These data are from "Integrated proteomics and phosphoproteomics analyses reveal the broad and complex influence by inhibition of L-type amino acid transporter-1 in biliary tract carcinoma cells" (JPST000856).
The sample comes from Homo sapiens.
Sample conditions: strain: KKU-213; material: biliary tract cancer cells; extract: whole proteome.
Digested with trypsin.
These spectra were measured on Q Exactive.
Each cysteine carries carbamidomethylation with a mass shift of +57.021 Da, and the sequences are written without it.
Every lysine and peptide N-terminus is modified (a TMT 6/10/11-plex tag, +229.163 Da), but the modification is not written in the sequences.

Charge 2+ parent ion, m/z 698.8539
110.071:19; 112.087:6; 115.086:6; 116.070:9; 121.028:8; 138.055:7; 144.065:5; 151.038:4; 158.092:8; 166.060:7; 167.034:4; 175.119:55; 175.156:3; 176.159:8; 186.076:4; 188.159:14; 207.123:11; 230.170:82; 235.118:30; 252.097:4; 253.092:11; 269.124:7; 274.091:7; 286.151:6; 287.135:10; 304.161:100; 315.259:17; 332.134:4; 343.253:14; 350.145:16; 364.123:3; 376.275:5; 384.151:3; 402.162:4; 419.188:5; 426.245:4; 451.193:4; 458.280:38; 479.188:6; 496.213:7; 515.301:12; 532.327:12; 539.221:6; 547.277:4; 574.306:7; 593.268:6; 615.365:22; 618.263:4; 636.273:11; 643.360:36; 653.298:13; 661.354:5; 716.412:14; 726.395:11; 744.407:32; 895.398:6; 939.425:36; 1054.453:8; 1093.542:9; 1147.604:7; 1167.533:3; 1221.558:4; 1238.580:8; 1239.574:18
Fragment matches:
175.119,y1
304.161,y2
419.188,y3
653.298,y5
939.425,y8
1054.453,y9
343.253,b1
458.280,b2
515.301,b3
643.360,b4
744.407,b5
1093.542,b8
547.277,b8²⁺
158.092,y1-NH3
286.151,y2-H2O
287.135,y2-NH3
402.162,y3-NH3
539.221,y4-NH3
636.273,y5-NH3
726.395,b5-H2O
315.259,a1
615.365,a4
716.412,a5
207.123,int. PH-CO
235.118,int. PH
253.092,int. HD
350.145,int. PHD
451.193,int. TPHD
479.188,int. PHDE
110.071,Imm-H
112.087,Imm-R-NH3
230.170,cleaved tag
Top candidate: LDGQTPHDER
Certainty: near certain, 99%
Runners-up: none in contention
Mods: only the fixed ones
Chemical formula: C55[13C]4H94N17[15N]O21
Calculated mass: 1395.6945 Da
Precursor mass error: -0.9 ppm
Explained intensity: 77%
Bond coverage: 8 of 9
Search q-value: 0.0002
Species: Homo sapiens
Measured neutral mass: 1395.693 Da